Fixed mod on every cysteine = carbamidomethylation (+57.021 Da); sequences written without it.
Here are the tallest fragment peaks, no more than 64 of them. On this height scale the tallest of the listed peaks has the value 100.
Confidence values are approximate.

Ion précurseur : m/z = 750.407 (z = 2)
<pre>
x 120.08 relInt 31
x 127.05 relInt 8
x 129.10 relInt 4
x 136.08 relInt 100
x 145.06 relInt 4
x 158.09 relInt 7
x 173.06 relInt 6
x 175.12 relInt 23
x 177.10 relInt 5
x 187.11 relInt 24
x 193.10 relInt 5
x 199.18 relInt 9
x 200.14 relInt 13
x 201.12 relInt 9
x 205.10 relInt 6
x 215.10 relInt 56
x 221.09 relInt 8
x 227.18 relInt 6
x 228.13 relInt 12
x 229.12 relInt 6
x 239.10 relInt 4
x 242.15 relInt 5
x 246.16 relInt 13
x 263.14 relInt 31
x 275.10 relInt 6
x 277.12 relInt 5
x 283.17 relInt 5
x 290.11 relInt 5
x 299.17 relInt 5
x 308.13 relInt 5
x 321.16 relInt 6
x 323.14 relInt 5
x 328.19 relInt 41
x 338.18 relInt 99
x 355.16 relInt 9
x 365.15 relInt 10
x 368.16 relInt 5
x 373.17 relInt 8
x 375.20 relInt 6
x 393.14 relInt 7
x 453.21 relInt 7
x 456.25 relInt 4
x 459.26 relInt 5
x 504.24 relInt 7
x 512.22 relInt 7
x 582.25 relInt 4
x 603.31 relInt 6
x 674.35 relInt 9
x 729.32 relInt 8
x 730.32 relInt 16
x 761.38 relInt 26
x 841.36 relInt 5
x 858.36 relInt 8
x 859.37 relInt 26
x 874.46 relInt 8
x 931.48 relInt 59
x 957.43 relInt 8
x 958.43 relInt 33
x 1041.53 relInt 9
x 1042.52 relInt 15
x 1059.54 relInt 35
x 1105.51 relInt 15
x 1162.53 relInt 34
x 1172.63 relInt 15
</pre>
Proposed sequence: DVLLQGLSAVEEAR
How sure: high, 99%
Runners-up: none
PTMs: none
Calculated mass: 1498.7991 Da
Cleavages seen: 12 of 13
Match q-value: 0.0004
Observed mass: 1498.799 Da
Interpreted peaks:
ion	m/z
y1-17	158.09
y1	175.12
a2	187.11
b2	215.10
y2	246.16
LQG internal	299.17
b3	328.19
y3	375.20
y4	504.24
y5	603.31
y6	674.35
y7	761.38
y8	874.46
y9	931.48
y10-18	1041.53
y10-17	1042.52
y10	1059.54
y11	1172.63

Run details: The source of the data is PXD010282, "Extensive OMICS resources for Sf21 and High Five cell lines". The study covers Spodoptera frugiperda and Trichoplusia ni. Experimental condition: strain: Sf21; material: cells; extract: tryptic peptides, high pH reversed-phase prefractionated; method: MaxQuant Andromeda peak list, HCD FTMS. Proteolysis was carried out with trypsin. Note that fragments of known charge are reported as if singly charged.